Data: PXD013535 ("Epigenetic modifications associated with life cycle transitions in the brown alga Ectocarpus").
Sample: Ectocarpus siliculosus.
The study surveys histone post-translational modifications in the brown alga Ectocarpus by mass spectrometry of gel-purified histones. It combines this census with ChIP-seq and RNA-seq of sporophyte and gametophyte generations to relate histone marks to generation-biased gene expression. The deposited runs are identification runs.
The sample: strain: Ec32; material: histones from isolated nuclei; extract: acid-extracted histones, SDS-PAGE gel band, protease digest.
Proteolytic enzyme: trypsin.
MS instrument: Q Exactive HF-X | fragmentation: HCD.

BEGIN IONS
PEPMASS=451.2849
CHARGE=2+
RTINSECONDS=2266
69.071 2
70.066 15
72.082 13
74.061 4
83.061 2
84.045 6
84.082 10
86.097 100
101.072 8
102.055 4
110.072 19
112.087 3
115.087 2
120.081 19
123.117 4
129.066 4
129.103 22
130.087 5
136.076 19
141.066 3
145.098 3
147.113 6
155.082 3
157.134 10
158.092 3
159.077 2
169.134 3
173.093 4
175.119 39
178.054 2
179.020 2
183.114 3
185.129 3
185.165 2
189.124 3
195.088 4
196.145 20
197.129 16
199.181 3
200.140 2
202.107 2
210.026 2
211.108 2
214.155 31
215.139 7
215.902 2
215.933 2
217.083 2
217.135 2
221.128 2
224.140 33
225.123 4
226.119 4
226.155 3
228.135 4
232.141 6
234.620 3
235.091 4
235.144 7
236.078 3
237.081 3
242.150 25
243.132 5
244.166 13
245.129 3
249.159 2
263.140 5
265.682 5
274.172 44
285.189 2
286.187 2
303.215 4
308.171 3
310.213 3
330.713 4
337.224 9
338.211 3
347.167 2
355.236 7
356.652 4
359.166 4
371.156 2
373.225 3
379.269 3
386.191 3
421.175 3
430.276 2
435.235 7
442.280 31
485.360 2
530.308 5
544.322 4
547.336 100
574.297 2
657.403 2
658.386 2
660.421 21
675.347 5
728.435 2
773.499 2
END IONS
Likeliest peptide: QLIPFKR - 99%
PTMs: none
Molecular formula: C43H72N12O9
Theoretical neutral mass: 900.5545 Da
Mass error: +0.8 ppm
Bond coverage: 5 of 6
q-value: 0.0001
Protein: Large ribosomal subunit protein eL14 domain-containing protein (Esi_0118_0023, D7FI71)
Residues: 48-54
Protein's organism: Ectocarpus siliculosus
Observed mass: 900.555 Da
Stretches of unproven order: P4-F5
Labelled peaks:
m/z 175.12: y1+
m/z 303.22: y2+
m/z 547.34: y4+
m/z 274.17: y4++
m/z 660.42: y5+
m/z 330.71: y5++
m/z 773.50: y6+
m/z 242.15: b2+
m/z 355.24: b3+
m/z 158.09: y1-NH3+
m/z 286.19: y2-NH3+
m/z 530.31: y4-NH3+
m/z 224.14: b2-H2O+
m/z 225.12: b2-NH3+
m/z 337.22: b3-H2O+
m/z 338.21: b3-NH3+
m/z 101.07: a1+
m/z 214.16: a2+
m/z 442.28: parent-H2O++
m/z 217.14: int(PF-CO)
m/z 245.13: int(PF)
m/z 373.23: int(PFK)
m/z 70.07: P immonium
m/z 84.05: Q-NH3 immonium
m/z 84.08: K-NH3 immonium
m/z 86.10: L/I immonium
m/z 112.09: R-NH3 immonium
m/z 120.08: F immonium